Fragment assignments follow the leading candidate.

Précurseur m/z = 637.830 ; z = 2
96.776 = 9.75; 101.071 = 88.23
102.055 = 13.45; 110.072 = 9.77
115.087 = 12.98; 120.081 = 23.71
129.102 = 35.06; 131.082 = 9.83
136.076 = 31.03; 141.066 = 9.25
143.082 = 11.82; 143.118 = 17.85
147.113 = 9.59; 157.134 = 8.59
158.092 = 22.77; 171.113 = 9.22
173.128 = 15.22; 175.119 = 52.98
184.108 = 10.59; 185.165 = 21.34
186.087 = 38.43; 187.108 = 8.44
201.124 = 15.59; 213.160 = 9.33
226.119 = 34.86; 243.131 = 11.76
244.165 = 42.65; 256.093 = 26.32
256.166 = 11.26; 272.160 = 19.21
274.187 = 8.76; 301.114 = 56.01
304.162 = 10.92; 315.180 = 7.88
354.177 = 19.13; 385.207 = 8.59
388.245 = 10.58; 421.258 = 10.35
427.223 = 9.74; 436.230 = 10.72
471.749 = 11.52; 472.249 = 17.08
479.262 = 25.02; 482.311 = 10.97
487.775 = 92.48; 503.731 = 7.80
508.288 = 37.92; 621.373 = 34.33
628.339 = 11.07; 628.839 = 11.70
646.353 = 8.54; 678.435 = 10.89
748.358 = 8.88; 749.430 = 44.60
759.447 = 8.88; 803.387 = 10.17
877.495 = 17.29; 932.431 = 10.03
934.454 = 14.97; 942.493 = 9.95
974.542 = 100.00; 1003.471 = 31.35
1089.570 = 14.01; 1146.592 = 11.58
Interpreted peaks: 101.071 (a1); 120.081 (imm. F); 158.092 (a2); 173.128 (int LS-CO); 175.119 (y1); 186.087 (b2); 201.124 (int LS); 226.119 (int PQ); 274.187 (y2); 301.114 (b3); 354.177 (int PQQ); 421.258 (y3); 479.262 (y8-NH3++); 487.775 (y8++); 508.288 (y4); 621.373 (y5); 749.430 (y6); 877.495 (y7); 974.542 (y8); 1089.570 (y9); 1146.592 (y10)
Candidates:
- (+57.02)-AGDPQQLSFVR 0.85
- something unlisted 0.15
Calculated mass: 1273.6415 Da | Explained intensity: 56% | Backbone bonds with an ion: 10 of 10 | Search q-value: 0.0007 | Order not fixed by the main ion series: none

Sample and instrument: The sample was digested using trypsin. Note that the data were acquired on Q Exactive with HCD fragmentation.